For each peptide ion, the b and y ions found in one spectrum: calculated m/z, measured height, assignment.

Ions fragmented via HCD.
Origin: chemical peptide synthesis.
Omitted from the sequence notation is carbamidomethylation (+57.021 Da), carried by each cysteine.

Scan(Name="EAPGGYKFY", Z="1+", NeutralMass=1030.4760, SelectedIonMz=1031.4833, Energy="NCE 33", peaks=[(902.441, 8, "y8"), (850.409, 29, "b8"), (831.404, 100, "y7"), (734.351, 4, "y6"), (703.341, 4, "b7"), (677.329, 3, "y5"), (620.308, 8, "y4"), (575.246, 15, "b6"), (457.245, 47, "y3"), (412.183, 5, "b5"), (329.150, 9, "y2"), (201.087, 4, "b2")])

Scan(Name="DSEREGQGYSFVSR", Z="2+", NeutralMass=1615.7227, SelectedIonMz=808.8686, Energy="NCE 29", peaks=[(1442.618, 4, "b13"), (1355.586, 4, "b12"), (1256.518, 6, "b11"), (1129.527, 11, "y10"), (1109.449, 5, "b10"), (1022.417, 3, "b9"), (1000.485, 15, "y9"), (943.463, 4, "y8"), (859.354, 2, "b8"), (815.405, 10, "y7"), (802.333, 2, "b7"), (758.383, 2, "y6"), (751.355, 100, "y13++"), (707.839, 3, "y12++"), (674.274, 2, "b6"), (643.318, 18, "y11++"), (617.253, 3, "b5"), (595.320, 5, "y5"), (555.228, 1, "b10++"), (508.288, 2, "y4"), (488.210, 4, "b4"), (361.219, 3, "y3"), (262.151, 5, "y2"), (203.066, 2, "b2"), (175.119, 13, "y1")])

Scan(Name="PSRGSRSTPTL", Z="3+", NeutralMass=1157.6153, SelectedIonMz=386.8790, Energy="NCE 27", peaks=[(531.289, 4, "y10++"), (514.268, 100, "b10++"), (463.744, 2, "b9++"), (415.217, 65, "b8++"), (381.211, 10, "y7++"), (364.694, 2, "b7++"), (330.202, 1, "y3"), (321.178, 1, "b6++"), (132.102, 27, "y1")])

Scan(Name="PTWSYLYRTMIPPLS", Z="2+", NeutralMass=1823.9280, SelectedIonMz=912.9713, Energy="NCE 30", peaks=[(1440.755, 3, "y12"), (1412.703, 30, "b11"), (1353.724, 3, "y11"), (1299.619, 6, "b10"), (1190.660, 4, "y10"), (1077.576, 4, "y9"), (914.513, 3, "y8"), (803.908, 2, "b13++"), (755.382, 5, "b12++"), (706.855, 2, "b11++"), (650.313, 2, "b10++"), (584.793, 4, "b9++"), (526.324, 1, "y5"), (472.219, 1, "b4"), (413.239, 100, "y4"), (385.187, 2, "b3"), (316.187, 13, "y3"), (219.134, 1, "y2"), (199.108, 4, "b2")])

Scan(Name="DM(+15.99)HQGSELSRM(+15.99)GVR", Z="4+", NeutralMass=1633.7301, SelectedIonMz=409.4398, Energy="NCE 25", peaks=[(801.283, 3, "b7"), (672.241, 3, "b6"), (618.312, 5, "y11++"), (585.209, 7, "b5"), (554.282, 17, "y10++"), (528.187, 3, "b4"), (525.772, 28, "y9++"), (507.242, 10, "y13+++"), (482.256, 70, "y8++"), (478.244, 2, "y4"), (458.230, 22, "y12+++"), (417.734, 100, "y7++"), (400.129, 6, "b3"), (361.192, 65, "y6++"), (350.850, 3, "y9+++"), (336.624, 5, "b6++"), (331.209, 1, "y3"), (317.676, 3, "y5++"), (293.108, 3, "b5++"), (278.825, 5, "y7+++"), (264.597, 4, "b4++"), (263.070, 2, "b2"), (175.119, 4, "y1")])

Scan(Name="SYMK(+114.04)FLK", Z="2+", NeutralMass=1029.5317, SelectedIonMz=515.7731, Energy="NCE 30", peaks=[(943.507, 5, "y6"), (884.433, 4, "b6"), (780.444, 100, "y5"), (771.349, 3, "b5"), (649.403, 38, "y4"), (624.281, 2, "b4"), (472.257, 10, "y6++"), (407.265, 17, "y3"), (390.725, 6, "y5++"), (260.197, 9, "y2"), (251.103, 27, "b2"), (147.113, 30, "y1")])

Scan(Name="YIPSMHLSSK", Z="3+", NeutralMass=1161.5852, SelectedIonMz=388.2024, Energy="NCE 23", peaks=[(789.392, 9, "y7"), (702.360, 5, "y6"), (571.320, 3, "y5"), (500.268, 1, "y9++"), (443.726, 100, "y8++"), (434.261, 2, "y4"), (395.200, 3, "y7++"), (321.177, 2, "y3"), (277.155, 8, "b2"), (234.145, 2, "y2"), (147.113, 2, "y1")])